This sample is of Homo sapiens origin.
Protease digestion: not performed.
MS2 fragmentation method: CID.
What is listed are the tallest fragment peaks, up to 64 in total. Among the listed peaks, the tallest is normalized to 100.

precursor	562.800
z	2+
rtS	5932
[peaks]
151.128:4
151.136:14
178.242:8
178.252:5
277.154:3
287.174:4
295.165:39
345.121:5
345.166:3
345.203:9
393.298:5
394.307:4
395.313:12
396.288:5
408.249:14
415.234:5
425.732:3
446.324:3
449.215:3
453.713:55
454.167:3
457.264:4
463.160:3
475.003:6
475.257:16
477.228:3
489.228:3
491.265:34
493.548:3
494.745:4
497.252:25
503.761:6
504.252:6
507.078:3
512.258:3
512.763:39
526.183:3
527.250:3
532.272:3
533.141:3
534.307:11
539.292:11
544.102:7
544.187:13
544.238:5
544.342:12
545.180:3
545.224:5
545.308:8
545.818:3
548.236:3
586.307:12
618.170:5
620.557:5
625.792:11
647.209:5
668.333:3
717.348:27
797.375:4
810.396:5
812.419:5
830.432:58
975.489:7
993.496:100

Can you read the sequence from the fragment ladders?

The precursor sits at m/z 562.800 with charge 2+, so the neutral mass is 1123.585 Da.

y ions: C-terminus first, starting mass water plus a proton (19.018):
y2 295.165: +276.147 = possibly L/I + Y
y3 408.249: +113.084 = L/I
y4 539.292: +131.043 = M
y5 668.333: +129.041 = E
y6 797.375: +129.042 = E
Spacing between the final y ion and MH+: 327.22 = a gap, left open

b series, reading in from the N-terminus, initial value a proton (1.007):
b? 457.264: +456.257 = a gap, left open
b? 586.307: +129.043 = E
b? 717.348: +131.041 = M
b? 830.432: +113.084 = L/I
b? 993.496: +163.064 = Y
From the last b ion to the whole peptide (MH+, less water): 113.09 = L/I

Combined: <gap 327.22>EEMLYL. These steps give only the mass of each gap. I and L are not distinguished.

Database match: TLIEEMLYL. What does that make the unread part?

The gap of 327.22 is TLI, calculated 327.216.
The peptide's calculated mass is 1123.583 Da.

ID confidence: firm, 99%
Fragment ions: 993.496 b8, 830.432 b7, 295.165 y2, 717.348 b6, 408.249 y3, 586.307 b5, 539.292 y4, 975.489 b8-H2O, 812.419 b7-H2O, 457.264 b4, 797.375 y6, 277.154 y2-H2O, 668.333 y5